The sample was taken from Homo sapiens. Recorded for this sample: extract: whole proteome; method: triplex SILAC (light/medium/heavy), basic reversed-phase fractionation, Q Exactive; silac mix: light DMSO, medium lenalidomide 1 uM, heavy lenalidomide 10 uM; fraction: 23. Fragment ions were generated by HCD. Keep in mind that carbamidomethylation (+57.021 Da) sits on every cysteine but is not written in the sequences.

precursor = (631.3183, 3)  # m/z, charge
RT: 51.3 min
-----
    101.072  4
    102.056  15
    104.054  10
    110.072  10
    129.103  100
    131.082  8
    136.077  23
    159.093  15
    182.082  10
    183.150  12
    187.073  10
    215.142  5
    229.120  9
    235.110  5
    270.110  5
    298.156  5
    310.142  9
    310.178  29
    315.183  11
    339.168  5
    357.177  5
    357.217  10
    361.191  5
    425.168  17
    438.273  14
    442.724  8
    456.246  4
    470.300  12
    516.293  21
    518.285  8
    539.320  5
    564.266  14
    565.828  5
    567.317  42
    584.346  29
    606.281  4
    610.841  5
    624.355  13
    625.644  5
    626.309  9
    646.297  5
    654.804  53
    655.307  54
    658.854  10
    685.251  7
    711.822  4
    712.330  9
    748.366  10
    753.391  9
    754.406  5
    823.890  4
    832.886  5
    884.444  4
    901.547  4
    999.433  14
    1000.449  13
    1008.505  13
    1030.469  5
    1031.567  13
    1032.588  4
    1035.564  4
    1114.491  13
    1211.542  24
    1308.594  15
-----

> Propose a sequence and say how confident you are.
KVEINPPDDMEWKKY (prob. 0.99)

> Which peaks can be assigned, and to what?
102.06 (imm E) | 104.05 (imm M) | 136.08 (imm Y) | 159.09 (imm W) | 182.08 (y1) | 229.12 (int VE) | 310.14 (int PPD) | 310.18 (y2) | 315.18 (int WK) | 339.17 (int EIN-H2O) | 357.18 (int EIN) | 357.22 (b3) | 425.17 (int PPDD) | 438.27 (y3) | 442.72 (y6++) | 456.25 (int VEIN) | 470.30 (b4) | 567.32 (b5-NH3) | 584.35 (b5) | 606.28 (y9++) | 624.36 (y4) | 625.64 (parent-NH3+++) | 646.30 (y10-NH3++) | 654.80 (y10++) | 655.31 (y10++ isotope) | 685.25 (int PPDDME) | 711.82 (y11++) | 753.39 (y5) | 823.89 (y13-H2O++) | 832.89 (y13++) | 884.44 (y6) | 1008.51 (b9) | 1114.49 (y8) | 1211.54 (y9) | 1308.59 (y10)

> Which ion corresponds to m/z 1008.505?
m/z 1008.505 = b9; the first 9 residues (KVEINPPDD), charge 1+.

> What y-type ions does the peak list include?
y1, y2, y3, y4, y5, y6, y8, y9, y10, y11 and y13.

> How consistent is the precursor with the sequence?
Taking 631.3135 as the calculated m/z, the error equals +7.6 ppm.